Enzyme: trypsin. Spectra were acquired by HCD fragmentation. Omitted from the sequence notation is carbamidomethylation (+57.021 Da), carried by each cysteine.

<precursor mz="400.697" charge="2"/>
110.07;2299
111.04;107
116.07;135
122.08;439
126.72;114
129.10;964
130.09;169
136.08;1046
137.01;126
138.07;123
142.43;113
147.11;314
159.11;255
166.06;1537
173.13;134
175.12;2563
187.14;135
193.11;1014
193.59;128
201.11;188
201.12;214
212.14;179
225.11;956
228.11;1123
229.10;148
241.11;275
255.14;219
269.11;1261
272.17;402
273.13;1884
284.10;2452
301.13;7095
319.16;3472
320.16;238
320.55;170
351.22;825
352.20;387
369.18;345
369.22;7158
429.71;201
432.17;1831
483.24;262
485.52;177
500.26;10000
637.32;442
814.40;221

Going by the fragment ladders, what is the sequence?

The precursor ion (m/z 400.697, charge 2+) has a neutral mass of 799.379 Da.

y series, C-terminal residue first, counted from water plus a proton (19.018):
y1 175.12: +156.10 = R
y2 272.17: +97.05 = P
y3 369.22: +97.05 = P
y4 500.26: +131.04 = M
y5 637.32: +137.06 = H
Intact peptide (MH+) less the final y ion: 163.07 = Y

The b series goes from the N-terminus, and its starting value is a proton (1.007):
b2 301.13: +300.12 = possibly H + Y, or N + W (order not shown)
b3 432.17: +131.04 = M
Delta mass, final b ion to full peptide (MH+ minus water): 350.21 = residues left unassigned

It matches YHMPPR, which is 799.380 Da by calculation.

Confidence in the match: 0.99
Peak assignments: immonium H = 110.07; immonium Y = 136.08; y1+ = 175.12; int. MP-CO = 201.11; int. MP = 229.10; int. HM-CO = 241.11; y2-NH3+ = 255.14; int. HM = 269.11; y2+ = 272.17; a2+ = 273.13; b2+ = 301.13; y5++ = 319.16; y3-H2O+ = 351.22; y3-NH3+ = 352.20; y3+ = 369.22; b3+ = 432.17; y4-NH3+ = 483.24; y4+ = 500.26; y5+ = 637.32